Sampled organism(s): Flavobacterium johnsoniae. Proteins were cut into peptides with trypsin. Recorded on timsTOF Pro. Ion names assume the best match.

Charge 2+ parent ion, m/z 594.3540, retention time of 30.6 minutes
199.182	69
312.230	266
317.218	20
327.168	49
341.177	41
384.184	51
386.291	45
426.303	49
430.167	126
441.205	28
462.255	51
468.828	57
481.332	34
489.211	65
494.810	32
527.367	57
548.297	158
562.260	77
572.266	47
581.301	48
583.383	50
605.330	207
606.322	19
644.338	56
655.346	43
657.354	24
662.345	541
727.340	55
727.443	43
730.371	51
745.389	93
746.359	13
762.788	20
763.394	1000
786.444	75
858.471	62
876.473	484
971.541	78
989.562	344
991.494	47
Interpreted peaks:
| m/z | ion |
|---|---|
| 317.218 | y3 +IGK |
| 548.297 | y6 +SSG |
| 605.330 | y7 +G |
| 662.345 | y8 +G |
| 763.394 | y9 +T |
| 876.473 | y10 +I |
| 989.562 | y11 +L |
| 312.230 | b3 +VVL |
| 583.383 | b6 +ITG |
| 727.443 | b8 +GS |
| 644.338 | y8-H2O |
| 745.389 | y9-H2O |
| 746.359 | y9-NH3 |
| 858.471 | y10-H2O |
| 971.541 | y11-H2O |
Peptide: VVLITGGSSGIGK (99%)
Calculated mass: 1186.6921 Da; Share of listed intensity explained: 73%; Backbone bonds with an ion: 8 of 12; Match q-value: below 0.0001; Order not shown by the fragments: S9-G10, I11-K13